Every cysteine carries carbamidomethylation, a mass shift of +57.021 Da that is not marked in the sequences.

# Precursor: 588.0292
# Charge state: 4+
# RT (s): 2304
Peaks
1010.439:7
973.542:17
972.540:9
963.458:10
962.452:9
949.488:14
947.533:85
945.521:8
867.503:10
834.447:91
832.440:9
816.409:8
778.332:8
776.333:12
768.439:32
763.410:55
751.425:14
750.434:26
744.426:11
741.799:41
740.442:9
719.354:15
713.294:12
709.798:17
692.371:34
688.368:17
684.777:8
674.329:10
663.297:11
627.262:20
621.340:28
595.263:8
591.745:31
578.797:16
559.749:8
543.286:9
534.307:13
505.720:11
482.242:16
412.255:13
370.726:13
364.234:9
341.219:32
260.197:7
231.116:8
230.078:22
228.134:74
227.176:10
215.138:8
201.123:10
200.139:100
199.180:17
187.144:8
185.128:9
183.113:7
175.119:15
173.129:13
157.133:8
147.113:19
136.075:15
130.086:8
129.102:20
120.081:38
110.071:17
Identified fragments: y1 +K at 147.113, y7 at 776.333, y9 +SF at 1010.439, y9^2 at 505.720, y11^2 +GD at 591.745, y12^2 +A at 627.262, y13^2 +D at 684.777, y14^2 +G at 713.294, y15^2 +G at 741.799, b2 +LL at 227.176, b3 +H at 364.234, b7 at 768.439, b8 +V at 867.503, y1-18 at 129.102, y1-17 at 130.086, y11-64^2 at 559.749, y12-64^2 at 595.263, y15-64^2 at 709.798, b7-18 at 750.434, a2 at 199.180, a7 at 740.442, int GGD at 230.078, immonium H at 110.071, immonium F at 120.081
Interpretation: LLHLGSFVGGDAGDSFSNHGSM(+15.99)K - confident, 98%
Mods: oxidation on M22
Monoisotopic mass: 2348.0855 Da
Precursor neutral mass: 2348.088 Da
Termini: one end was not made by the enzyme

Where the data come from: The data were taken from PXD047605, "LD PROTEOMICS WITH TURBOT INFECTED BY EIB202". The sample originates from Scophthalmus maximus. Sample conditions: material: liver lipid droplets; time: 48 hours post-injection; treatment: PBS injection (control). Protease for the digest: trypsin. Fragmentation by HCD; spectra measured on Q Exactive HF.